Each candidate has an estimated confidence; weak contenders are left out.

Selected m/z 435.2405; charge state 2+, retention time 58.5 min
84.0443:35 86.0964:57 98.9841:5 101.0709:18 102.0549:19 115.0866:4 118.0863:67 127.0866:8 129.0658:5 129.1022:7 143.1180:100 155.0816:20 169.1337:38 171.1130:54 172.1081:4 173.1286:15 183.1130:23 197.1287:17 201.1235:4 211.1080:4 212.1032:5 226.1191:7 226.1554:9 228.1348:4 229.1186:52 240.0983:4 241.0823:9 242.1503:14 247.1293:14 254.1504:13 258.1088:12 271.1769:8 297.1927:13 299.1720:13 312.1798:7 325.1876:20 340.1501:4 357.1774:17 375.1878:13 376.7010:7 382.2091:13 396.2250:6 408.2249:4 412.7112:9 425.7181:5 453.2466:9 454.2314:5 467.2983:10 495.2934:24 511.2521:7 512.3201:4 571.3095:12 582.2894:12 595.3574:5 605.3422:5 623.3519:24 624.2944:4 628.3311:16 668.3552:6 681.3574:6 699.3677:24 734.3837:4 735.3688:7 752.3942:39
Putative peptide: GLAGPVQEV
Confidence in the match: confident, 99%
Formula: C38H64N10O13 | Precursor mass error: +1.2 ppm | Matched intensity: 82% | Bond coverage: 7 of 8 | Protein: Nucleolar pre-ribosomal-associated protein 1 (URB1, O60287)
Ion assignments:
84.0443	immonium E-H2O
86.0964	immonium L/I
101.0709	immonium Q
102.0549	immonium E
118.0863	y1
127.0866	internal-GP-CO
129.0658	internal-AG
143.1180	a2
155.0816	internal-GP
169.1337	internal-PV-CO
171.1130	b2
197.1287	internal-PV
226.1191	internal-AGP
228.1348	internal-VQ
229.1186	y2-H2O
240.0983	internal-QE-H2O
242.1503	b3
247.1293	y2
254.1504	internal-GPV
258.1088	internal-QE
271.1769	a4
299.1720	b4
325.1876	internal-PVQ
357.1774	y3-H2O
375.1878	y3
382.2091	internal-GPVQ
396.2250	b5
454.2314	internal-PVQE
467.2983	a6
495.2934	b6
571.3095	y5
595.3574	a7
605.3422	b7-H2O
623.3519	b7
628.3311	y6
681.3574	y7-H2O
699.3677	y7
734.3837	b8-H2O
735.3688	b8-NH3
752.3942	b8

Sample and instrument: The specimen is from Homo sapiens. The experiment did not involve protease digestion of the sample. Fragmentation by HCD; spectra measured on Orbitrap Fusion.